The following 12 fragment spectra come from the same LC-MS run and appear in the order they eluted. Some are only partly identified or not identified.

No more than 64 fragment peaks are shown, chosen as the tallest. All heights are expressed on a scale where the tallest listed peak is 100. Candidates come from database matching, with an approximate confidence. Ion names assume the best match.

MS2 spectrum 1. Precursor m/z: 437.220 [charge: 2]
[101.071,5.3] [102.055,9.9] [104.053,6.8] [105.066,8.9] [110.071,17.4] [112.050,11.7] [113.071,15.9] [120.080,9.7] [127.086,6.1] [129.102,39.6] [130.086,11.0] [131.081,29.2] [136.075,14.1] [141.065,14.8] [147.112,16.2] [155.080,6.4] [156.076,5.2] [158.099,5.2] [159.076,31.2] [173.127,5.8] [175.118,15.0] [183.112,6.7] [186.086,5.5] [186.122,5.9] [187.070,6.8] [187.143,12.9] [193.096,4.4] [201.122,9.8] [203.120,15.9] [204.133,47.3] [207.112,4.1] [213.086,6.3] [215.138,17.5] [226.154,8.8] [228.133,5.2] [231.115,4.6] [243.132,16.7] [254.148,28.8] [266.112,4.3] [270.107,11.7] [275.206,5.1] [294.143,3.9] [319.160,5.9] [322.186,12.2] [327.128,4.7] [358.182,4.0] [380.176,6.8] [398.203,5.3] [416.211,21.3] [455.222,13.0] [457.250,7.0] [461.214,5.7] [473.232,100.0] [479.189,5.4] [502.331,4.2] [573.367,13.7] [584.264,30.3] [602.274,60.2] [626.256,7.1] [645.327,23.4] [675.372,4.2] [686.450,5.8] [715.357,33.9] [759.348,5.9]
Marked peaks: 473.23 = y5+; 204.13 = y2+; 129.10 = y1-H2O+; 416.21 = y4+; 147.11 = y1+; 455.22 = y5-H2O+; 270.11 = int GPD; 130.09 = y1-NH3+; 102.06 = imm E; 201.12 = a2+; 186.12 = y2-H2O+; 319.16 = y3+; 398.20 = y4-H2O+; 327.13 = int GPDG
Interpretation: VEATGPDGK
Match probability: 95%
Bond coverage: 5 of 8

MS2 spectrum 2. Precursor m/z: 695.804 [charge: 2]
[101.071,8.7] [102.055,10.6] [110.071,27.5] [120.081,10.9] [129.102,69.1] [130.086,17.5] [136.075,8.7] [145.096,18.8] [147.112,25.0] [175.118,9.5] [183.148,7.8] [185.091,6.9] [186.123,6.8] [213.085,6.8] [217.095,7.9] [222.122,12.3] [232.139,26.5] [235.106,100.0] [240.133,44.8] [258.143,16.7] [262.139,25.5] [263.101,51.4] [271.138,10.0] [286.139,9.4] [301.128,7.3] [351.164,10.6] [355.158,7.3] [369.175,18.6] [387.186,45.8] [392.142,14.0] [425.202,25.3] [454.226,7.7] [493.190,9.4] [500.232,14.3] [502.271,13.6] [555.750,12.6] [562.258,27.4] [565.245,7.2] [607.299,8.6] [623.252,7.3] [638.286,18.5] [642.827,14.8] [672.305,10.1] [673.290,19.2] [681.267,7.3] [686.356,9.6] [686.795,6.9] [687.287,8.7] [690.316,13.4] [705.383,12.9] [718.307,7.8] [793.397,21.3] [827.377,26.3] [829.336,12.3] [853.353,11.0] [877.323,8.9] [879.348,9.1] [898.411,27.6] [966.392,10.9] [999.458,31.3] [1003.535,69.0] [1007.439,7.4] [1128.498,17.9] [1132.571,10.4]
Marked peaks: 235.11 = a2+; 129.10 = y1-H2O+; 263.10 = b2+; 999.46 = y8+; 898.41 = y7+; 110.07 = imm H; 562.26 = y4+; 827.38 = y6+; 262.14 = y2+; 425.20 = y3+; 147.11 = y1+; 673.29 = y5-NH3+; 638.29 = y10++; 1128.50 = y9+; 130.09 = y1-NH3+; 500.23 = y8++; 392.14 = b3+; 690.32 = y5+; 555.75 = y9-H2O++; 829.34 = b7+; 966.39 = b8+; 120.08 = imm F; 102.06 = imm E; 672.31 = y5-H2O+; 493.19 = b4+; 136.08 = imm Y; 687.29 = parent-NH3++; 101.07 = imm Q; 301.13 = int HY; 686.80 = parent-H2O++
Interpretation: DFETAHQHYDK
Match probability: 99%
Bond coverage: 10 of 10

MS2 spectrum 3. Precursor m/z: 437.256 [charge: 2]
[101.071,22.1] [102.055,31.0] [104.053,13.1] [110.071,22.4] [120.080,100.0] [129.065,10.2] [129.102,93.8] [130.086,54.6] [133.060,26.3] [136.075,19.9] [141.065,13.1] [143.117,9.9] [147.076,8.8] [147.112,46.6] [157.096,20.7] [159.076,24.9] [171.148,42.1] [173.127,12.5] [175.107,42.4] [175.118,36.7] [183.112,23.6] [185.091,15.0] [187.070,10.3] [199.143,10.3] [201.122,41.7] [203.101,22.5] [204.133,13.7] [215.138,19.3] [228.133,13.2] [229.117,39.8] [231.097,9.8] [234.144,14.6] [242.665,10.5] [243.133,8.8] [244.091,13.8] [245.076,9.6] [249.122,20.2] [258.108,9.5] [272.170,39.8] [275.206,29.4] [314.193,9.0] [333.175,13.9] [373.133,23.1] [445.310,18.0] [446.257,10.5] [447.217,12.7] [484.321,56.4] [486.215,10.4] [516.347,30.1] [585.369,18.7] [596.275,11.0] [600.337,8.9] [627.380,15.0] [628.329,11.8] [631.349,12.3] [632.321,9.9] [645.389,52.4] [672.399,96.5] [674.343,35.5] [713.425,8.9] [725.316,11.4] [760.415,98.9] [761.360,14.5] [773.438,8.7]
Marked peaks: 760.42 = y7+; 129.10 = y1-H2O+; 130.09 = y1-NH3+; 645.39 = y6+; 147.11 = y1+; 201.12 = a2+; 229.12 = b2+; 102.06 = imm E; 516.35 = y5+; 445.31 = y4+; 627.38 = y6-H2O+; 314.19 = y6-H2O++
Interpretation: LDEAKVAK
Match probability: 85%
Bond coverage: 5 of 7

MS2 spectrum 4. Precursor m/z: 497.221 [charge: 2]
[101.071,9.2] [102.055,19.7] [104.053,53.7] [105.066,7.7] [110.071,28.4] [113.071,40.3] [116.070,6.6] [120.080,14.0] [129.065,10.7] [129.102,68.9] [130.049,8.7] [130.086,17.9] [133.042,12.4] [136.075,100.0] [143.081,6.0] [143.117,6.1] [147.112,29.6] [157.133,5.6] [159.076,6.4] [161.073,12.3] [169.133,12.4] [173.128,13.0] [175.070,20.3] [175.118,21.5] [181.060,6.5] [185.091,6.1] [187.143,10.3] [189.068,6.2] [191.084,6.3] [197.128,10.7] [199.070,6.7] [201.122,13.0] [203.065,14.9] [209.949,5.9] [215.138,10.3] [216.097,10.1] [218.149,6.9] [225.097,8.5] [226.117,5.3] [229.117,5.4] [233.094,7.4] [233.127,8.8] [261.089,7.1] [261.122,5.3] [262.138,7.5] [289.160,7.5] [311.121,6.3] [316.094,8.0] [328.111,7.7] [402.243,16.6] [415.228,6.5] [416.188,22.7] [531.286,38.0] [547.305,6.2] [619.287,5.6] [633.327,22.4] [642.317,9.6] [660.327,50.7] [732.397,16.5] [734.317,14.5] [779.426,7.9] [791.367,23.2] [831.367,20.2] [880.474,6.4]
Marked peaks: 104.05 = imm M; 660.33 = y5+; 531.29 = y4+; 791.37 = y6+; 175.12 = y1+; 175.07 = a2+; 102.06 = imm E; 402.24 = y3+; 203.07 = b2+; 642.32 = y5-H2O+; 316.09 = b3-H2O+; 289.16 = y2+
Interpretation: DSMEELNR
Match probability: 98%
Bond coverage: 6 of 7

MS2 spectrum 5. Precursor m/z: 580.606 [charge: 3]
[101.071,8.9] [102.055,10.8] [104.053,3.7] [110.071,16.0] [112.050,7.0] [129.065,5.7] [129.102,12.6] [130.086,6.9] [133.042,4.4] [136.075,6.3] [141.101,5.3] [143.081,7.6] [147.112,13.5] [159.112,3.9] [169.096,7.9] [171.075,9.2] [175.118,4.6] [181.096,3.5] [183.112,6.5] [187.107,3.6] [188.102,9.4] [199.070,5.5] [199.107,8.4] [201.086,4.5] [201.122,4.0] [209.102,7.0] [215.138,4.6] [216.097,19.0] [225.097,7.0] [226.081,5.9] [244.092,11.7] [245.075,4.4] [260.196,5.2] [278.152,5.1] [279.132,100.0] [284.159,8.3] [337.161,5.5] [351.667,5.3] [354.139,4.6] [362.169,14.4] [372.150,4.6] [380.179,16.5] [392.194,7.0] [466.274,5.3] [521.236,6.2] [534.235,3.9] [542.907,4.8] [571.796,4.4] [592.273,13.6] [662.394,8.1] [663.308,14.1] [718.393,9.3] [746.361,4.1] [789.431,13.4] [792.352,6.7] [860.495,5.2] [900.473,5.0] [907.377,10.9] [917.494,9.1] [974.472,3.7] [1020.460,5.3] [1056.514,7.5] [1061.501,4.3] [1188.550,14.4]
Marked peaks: 216.10 = b2+; 110.07 = imm H; 1188.55 = y11+; 663.31 = y6+; 592.27 = y5+; 147.11 = y1+; 129.10 = y1-H2O+; 907.38 = y8+; 102.06 = imm E; 188.10 = a2+; 101.07 = imm Q; 392.19 = y3+; 130.09 = y1-NH3+; 792.35 = y7+; 521.24 = y4+; 337.16 = int QAH; 199.07 = b2-NH3+; 1020.46 = y9+; 351.67 = b7-H2O++; 278.15 = y2+; 534.24 = b5-H2O+; 104.05 = imm M
Interpretation: NTQAHPAIDEAAENMK
Match probability: 99%
Bond coverage: 11 of 15

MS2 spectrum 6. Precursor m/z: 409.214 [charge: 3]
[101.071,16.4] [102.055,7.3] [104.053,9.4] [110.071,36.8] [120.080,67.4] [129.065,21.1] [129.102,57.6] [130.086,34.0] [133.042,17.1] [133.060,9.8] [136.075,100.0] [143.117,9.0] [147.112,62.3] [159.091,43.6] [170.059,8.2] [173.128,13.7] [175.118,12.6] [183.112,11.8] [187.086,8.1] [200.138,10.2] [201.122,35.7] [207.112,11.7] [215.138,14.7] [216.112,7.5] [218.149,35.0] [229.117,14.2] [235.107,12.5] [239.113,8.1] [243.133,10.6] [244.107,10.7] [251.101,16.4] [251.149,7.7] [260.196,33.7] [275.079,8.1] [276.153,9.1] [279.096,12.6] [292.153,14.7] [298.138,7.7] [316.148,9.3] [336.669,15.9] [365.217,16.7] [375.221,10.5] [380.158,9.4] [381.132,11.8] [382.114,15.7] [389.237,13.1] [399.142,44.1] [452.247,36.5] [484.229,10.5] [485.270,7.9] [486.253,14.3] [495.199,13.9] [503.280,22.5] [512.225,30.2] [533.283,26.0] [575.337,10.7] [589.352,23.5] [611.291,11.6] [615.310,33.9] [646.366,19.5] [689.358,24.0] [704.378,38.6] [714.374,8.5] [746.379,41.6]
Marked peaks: no assignments
Interpretation: no peptide assigned

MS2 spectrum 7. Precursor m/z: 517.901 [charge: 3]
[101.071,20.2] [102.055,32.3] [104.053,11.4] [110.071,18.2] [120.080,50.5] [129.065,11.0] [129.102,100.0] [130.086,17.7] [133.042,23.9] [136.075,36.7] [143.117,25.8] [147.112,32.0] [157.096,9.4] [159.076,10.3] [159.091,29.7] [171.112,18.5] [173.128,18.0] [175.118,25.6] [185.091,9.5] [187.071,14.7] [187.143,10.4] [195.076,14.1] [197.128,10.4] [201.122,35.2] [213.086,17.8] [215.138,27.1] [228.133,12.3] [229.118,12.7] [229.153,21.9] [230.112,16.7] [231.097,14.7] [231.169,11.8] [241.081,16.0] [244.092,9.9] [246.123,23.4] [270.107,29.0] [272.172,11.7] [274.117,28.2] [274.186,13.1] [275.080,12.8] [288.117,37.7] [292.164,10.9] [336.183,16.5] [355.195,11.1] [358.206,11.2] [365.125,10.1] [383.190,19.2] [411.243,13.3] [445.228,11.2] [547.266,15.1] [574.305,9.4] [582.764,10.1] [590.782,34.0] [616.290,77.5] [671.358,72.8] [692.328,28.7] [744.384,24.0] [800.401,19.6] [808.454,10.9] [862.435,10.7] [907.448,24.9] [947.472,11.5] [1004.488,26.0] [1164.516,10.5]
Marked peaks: no assignments
Interpretation: no reliable match

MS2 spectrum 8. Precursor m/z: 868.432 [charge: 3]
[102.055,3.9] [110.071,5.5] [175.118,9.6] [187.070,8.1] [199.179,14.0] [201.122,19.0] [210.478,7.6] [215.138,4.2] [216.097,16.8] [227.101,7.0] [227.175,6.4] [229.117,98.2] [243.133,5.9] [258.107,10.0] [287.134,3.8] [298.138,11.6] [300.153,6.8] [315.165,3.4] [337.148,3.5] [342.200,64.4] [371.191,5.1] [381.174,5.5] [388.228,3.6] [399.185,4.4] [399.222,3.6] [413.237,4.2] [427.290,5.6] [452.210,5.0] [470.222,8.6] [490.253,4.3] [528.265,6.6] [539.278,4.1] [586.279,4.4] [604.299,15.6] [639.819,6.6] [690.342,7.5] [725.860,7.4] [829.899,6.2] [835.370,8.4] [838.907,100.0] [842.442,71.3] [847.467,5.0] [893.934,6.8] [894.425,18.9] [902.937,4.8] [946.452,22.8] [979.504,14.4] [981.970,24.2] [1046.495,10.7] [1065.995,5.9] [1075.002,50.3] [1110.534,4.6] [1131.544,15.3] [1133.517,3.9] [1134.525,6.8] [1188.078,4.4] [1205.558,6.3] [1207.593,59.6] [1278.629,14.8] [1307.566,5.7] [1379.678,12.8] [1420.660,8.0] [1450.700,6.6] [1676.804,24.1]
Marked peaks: no assignments
Interpretation: no confident match

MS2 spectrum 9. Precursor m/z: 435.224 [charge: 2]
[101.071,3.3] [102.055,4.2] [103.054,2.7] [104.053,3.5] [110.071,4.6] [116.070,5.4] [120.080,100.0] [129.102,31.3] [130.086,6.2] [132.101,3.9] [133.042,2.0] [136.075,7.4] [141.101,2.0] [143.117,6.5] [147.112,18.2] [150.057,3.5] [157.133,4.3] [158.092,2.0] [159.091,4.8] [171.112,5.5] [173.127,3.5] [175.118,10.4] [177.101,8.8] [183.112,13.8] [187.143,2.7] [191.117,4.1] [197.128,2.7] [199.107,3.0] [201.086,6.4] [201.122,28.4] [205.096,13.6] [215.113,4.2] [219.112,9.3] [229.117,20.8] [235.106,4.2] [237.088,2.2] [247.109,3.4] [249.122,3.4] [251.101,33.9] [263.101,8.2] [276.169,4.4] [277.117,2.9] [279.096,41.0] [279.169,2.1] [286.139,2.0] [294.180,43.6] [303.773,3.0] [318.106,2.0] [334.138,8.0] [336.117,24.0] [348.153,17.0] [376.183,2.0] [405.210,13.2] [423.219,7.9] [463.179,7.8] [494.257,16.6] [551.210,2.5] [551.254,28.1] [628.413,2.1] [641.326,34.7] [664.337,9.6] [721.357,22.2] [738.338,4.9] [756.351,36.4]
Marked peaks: 120.08 = imm F; 294.18 = y2+; 756.35 = y6+; 641.33 = y5+; 129.10 = y1-H2O+; 201.12 = a2+; 229.12 = b2+; 147.11 = y1+; 348.15 = int FAE; 494.26 = y4+; 405.21 = y3-H2O+; 219.11 = int FA; 263.10 = int DF; 334.14 = int DFA; 423.22 = y3+; 463.18 = int DFAE; 201.09 = int AE; 130.09 = y1-NH3+; 738.34 = y6-H2O+; 276.17 = y2-H2O+; 235.11 = int DF-CO; 102.06 = imm E; 191.12 = int FA-CO; 249.12 = int EF-CO; 277.12 = int EF; 376.18 = b3+
Interpretation: LDFAEFK
Match probability: 95%
Bond coverage: 6 of 6

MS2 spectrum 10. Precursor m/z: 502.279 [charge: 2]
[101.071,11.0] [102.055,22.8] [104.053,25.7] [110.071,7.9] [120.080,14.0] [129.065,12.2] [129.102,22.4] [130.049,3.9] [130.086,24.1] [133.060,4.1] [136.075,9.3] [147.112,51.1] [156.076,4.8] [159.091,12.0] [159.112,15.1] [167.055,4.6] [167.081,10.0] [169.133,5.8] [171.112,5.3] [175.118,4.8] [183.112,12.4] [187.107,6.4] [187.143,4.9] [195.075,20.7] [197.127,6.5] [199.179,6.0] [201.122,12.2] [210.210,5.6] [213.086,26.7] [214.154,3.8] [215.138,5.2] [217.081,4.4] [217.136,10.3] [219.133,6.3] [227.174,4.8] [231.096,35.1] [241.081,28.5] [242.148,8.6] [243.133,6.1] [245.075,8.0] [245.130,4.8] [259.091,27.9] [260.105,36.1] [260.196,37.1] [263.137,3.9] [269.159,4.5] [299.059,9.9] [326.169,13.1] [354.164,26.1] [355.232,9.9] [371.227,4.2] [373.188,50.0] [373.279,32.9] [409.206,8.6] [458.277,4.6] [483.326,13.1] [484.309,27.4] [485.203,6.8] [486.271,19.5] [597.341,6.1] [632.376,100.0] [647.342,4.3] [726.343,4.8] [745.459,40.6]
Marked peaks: 632.38 = y5+; 147.11 = y1+; 373.19 = int IMQ; 745.46 = y6+; 260.20 = y2+; 260.11 = int MQ; 231.10 = a2+; 373.28 = y3+; 241.08 = b2-H2O+; 259.09 = b2+; 484.31 = y4-NH3+; 354.16 = b3-H2O+; 104.05 = imm M; 130.09 = y1-NH3+; 102.06 = a1+; 129.10 = y1-H2O+; 486.27 = int IMQL; 483.33 = y4-H2O+; 101.07 = imm Q; 217.14 = int IM-CO; 355.23 = int QLL; 242.15 = int QL; 485.20 = b4-H2O+; 243.13 = int EI; 199.18 = int LL-CO; 215.14 = int EI-CO; 227.17 = int LL; 726.34 = b6-H2O+; 245.13 = int IM; 214.15 = int QL-CO
Interpretation: EEIMQLLK
Match probability: 85%
Bond coverage: 5 of 7

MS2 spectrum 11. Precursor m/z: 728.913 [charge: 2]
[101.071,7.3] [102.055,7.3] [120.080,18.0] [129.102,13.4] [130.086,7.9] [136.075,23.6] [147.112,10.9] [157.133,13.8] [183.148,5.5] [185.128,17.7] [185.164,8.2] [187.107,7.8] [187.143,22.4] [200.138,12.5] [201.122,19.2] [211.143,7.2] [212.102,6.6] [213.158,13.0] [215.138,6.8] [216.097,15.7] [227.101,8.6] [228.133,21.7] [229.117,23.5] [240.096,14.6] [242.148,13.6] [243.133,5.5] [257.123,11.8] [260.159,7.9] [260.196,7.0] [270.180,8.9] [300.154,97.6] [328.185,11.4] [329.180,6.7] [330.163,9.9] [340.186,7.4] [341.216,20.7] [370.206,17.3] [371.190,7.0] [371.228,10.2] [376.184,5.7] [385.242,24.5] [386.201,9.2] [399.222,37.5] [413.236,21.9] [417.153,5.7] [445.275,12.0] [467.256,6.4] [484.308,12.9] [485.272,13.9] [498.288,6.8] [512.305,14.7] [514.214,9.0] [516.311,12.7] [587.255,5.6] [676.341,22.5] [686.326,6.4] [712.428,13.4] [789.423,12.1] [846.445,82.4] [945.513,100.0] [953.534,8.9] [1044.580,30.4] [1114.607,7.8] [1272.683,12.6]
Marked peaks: no assignments
Interpretation: no confident match

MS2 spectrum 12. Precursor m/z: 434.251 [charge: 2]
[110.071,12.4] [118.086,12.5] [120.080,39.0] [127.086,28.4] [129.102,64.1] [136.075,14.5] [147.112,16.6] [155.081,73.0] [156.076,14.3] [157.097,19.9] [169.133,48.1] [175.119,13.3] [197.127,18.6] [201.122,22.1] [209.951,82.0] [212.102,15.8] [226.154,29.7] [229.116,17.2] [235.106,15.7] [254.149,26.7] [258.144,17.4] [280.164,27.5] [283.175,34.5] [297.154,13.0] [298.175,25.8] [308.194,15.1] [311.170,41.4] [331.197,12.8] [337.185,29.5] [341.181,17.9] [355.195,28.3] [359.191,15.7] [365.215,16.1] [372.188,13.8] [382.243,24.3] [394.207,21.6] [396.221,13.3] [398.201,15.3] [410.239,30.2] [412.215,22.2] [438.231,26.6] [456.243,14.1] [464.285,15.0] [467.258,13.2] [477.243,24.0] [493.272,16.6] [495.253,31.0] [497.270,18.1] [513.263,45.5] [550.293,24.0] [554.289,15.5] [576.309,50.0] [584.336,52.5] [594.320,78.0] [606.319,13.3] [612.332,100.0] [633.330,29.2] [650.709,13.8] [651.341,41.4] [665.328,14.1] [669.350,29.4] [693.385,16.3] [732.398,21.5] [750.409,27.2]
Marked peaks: no assignments
Interpretation: unknown

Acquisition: The sample originates from Actinia fragacea. Sample details: extract: SDT buffer protein extract, trypsin digest. Digestion: trypsin. Instrument used: Q Exactive HF.